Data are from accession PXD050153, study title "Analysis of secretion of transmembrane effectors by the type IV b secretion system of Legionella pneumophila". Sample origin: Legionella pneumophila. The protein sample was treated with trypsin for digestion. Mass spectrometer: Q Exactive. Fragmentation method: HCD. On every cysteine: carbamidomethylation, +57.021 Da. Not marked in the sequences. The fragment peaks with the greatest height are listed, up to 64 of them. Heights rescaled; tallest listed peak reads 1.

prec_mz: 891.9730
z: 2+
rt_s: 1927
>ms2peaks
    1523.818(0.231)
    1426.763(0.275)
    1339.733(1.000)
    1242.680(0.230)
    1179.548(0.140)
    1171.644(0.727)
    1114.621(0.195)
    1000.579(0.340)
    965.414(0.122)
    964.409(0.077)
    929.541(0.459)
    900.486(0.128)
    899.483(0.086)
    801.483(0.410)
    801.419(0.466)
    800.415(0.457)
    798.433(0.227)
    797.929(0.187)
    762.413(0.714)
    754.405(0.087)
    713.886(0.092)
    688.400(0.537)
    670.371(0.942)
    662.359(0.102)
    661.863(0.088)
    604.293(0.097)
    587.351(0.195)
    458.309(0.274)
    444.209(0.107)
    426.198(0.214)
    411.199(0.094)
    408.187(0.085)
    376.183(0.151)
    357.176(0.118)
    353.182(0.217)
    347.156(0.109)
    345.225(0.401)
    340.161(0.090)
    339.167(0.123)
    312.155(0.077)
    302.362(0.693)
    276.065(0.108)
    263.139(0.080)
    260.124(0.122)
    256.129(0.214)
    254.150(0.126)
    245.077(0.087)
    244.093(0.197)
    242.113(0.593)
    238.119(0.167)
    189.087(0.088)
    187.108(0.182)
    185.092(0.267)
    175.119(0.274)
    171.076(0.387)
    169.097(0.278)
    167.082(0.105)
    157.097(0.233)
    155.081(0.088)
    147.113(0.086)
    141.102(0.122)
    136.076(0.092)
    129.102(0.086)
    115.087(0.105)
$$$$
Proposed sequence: TSAPSPAGNAQLTELGIR (almost certain)
Mods: none
Molecular formula: C75H127N23O27
Mass error: +2.4 ppm
Intensity explained: 74%
Backbone bonds with an ion: 15 of 17
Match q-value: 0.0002
From protein: Aspartate--tRNA(Asp/Asn) ligase (aspS, Q5ZVG2)
Position in protein: 568-585
Species: Legionella pneumophila
Precursor neutral mass: 1781.931 Da
Fragment assignments: y(1) (175.119), y(3) (345.225), y(4) (458.309), y(5) (587.351), y(6) (688.400), y(7) (801.483), y(8) (929.541), y(9) (1000.579), y(10) (1114.621), y(11) (1171.644), y(12) (1242.680), y(13) (1339.733), y(13)++ (670.371), y(14) (1426.763), y(14)++ (713.886), y(15) (1523.818), y(15)++ (762.413), y(16)++ (797.929), b(2) (189.087), b(3) (260.124), b(4) (357.176), b(5) (444.209), y(13)-NH3++ (661.863), b(2)-H2O (171.076), b(3)-H2O (242.113), b(4)-H2O (339.167), b(5)-H2O (426.198), internal AP-CO (141.102), internal PS-CO (157.097), internal PS-H2O (167.082), internal AP (169.097), internal PS (185.092), internal SAP-H2O (238.119), internal SAP (256.129), internal PAGN (340.161), internal APSP (353.182), internal PAGNA (411.199), y(13)-NH3++ isotope (662.359), y(16)++ isotope (798.433)